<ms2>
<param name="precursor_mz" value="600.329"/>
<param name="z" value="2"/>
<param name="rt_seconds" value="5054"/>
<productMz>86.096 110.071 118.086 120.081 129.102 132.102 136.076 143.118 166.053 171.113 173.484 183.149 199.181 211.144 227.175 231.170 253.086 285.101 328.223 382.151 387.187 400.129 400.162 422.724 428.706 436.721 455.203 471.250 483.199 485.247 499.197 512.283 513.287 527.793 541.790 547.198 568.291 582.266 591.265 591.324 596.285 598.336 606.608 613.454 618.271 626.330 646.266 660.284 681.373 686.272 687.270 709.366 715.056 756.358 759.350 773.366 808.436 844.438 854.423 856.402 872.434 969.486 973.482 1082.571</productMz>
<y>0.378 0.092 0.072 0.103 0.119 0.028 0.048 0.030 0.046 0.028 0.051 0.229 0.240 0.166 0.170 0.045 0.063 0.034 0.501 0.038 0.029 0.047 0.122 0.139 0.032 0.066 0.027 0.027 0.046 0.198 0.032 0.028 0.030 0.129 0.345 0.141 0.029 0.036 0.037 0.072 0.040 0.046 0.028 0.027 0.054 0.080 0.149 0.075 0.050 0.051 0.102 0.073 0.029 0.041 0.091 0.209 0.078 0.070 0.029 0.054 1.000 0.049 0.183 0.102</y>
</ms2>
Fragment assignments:
ion	m/z
immonium L/I	86.096
immonium H	110.071
y1	118.086
immonium F	120.081
internal PL-CO	183.149
a2	199.181
internal PL	211.144
b2	227.175
y2	231.170
internal HM[+15.9949]	285.101
y3	328.223
b6++	387.187
internal DHM[+15.9949]	400.129
internal FDH	400.162
b7++	436.721
b8++	485.247
internal DHM[+15.9949]V	499.197
b9++	541.790
internal FDHM[+15.9949]	547.198
prec-H2O++	591.324
a5	598.336
b5	626.330
b6-CH4SO	709.366
b6	773.366
b7-CH4SO	808.436
a7	844.438
b7-H2O	854.423
b7	872.434
b8	969.486
y8	973.482
b9	1082.571
Top hit: ILFDHM[+15.9949]VPLV [99%]
Modified residues: oxidation on M6 | Monoisotopic mass: 1198.6420 Da | Share of listed intensity explained: 74% | Backbone bonds with an ion: 6 of 9 | Source protein: Integrator complex subunit 15 (INTS15, Q96N11) | Position in protein: 317-326 | Taxon: Homo sapiens | Precursor neutral mass: 1198.643 Da

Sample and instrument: Source organism: Homo sapiens. A protease was not used on the sample before the peptides were measured. Peptides were fragmented with HCD and the spectra were recorded on Orbitrap Fusion.